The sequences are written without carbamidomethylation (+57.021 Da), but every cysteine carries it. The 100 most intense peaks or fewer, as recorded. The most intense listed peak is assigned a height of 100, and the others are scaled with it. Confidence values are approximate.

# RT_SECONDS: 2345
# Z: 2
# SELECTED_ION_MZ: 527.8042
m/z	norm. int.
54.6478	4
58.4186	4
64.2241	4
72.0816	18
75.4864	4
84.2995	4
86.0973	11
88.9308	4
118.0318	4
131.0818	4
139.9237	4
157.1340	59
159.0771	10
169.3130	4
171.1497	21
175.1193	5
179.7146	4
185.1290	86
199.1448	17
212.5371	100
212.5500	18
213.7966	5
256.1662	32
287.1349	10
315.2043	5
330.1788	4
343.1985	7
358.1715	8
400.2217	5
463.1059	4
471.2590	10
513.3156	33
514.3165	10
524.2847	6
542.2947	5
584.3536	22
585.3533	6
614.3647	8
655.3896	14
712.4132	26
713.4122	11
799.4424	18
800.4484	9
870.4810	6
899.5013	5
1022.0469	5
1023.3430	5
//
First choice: ALASGAAPLQR
Confidence: 99%
Runners-up: none
Precursor mass error: +0.7 ppm
Explained intensity: 61%
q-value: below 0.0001
Precursor neutral mass: 1053.594 Da
Order not fixed by the main ion series: A1-L2, P8-Q10
Fragment assignments:
175.1193 y1
513.3156 y4
584.3536 y5
655.3896 y6
712.4132 y7
799.4424 y8
870.4810 y9
185.1290 b2
256.1662 b3
343.1985 b4
400.2217 b5
471.2590 b6
542.2947 b7
524.2847 b7-H2O
157.1340 a2
315.2043 a4
131.0818 int AS-CO
159.0771 int AS
287.1349 int ASGA
86.0973 imm. L/I
514.3165 y4+i
585.3533 y5+i
713.4122 y7+i
800.4484 y8+i

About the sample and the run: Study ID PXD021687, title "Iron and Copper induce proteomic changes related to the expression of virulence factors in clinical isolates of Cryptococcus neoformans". Source species: Cryptococcus neoformans VNI. Sample conditions: strain: clinical isolate 2807 (VNI); material: cytoplasmic protein extract of yeast cells; medium: minimal medium. Peptides were generated by digestion with trypsin. Instrument for these spectra: Q Exactive HF.